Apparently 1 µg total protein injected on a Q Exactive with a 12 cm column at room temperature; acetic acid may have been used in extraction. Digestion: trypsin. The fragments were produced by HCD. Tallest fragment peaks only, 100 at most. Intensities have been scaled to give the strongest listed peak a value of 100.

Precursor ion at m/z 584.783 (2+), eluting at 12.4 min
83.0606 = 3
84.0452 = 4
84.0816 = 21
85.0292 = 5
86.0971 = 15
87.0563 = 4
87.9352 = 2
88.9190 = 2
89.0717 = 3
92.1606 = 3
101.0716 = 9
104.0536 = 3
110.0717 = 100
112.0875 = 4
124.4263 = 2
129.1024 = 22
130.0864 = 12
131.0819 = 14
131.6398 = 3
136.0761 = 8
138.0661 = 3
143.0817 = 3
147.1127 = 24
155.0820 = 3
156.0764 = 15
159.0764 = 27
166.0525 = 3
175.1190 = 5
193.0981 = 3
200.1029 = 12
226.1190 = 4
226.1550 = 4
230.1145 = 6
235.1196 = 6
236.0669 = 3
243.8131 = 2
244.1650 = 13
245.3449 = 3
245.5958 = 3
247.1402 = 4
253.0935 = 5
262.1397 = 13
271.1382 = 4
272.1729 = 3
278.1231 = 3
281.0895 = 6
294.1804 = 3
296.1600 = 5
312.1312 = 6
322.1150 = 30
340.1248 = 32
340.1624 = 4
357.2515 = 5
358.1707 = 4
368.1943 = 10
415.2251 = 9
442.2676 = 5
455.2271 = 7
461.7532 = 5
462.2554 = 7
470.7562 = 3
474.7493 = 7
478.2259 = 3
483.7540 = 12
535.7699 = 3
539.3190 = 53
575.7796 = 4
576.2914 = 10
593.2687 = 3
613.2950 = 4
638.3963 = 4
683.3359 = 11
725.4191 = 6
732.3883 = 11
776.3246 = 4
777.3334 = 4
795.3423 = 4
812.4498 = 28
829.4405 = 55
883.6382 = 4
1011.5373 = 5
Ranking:
  SDHPGVNSLDK (99%)
Molecular formula: C48H77N15O19 | Monoisotopic mass: 1167.5520 Da | Matched intensity: 55% | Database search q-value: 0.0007 | Order not fixed by the main ion series: S1-D2, G5-V6, S8-L9
Interpreted peaks:
* 84.0816 = imm K-NH3
* 86.0971 = imm L/I
* 87.0563 = imm N
* 110.0717 = imm H
* 129.1024 = y1-H2O
* 130.0864 = y1-NH3
* 147.1127 = y1
* 155.0820 = int(PG)
* 235.1196 = int(HP)
* 253.0935 = int(DH)
* 262.1397 = y2
* 271.1382 = int(GVN)
* 312.1312 = a3
* 322.1150 = b3-H2O
* 340.1248 = b3
* 358.1707 = int(GVNS)
* 368.1943 = int(PGVN)
* 415.2251 = y8 2+
* 455.2271 = int(PGVNS)
* 462.2554 = y4
* 474.7493 = y9-H2O 2+
* 483.7540 = y9 2+
* 575.7796 = p-H2O 2+
* 593.2687 = b6
* 732.3883 = y7
* 776.3246 = b8-H2O
* 829.4405 = y8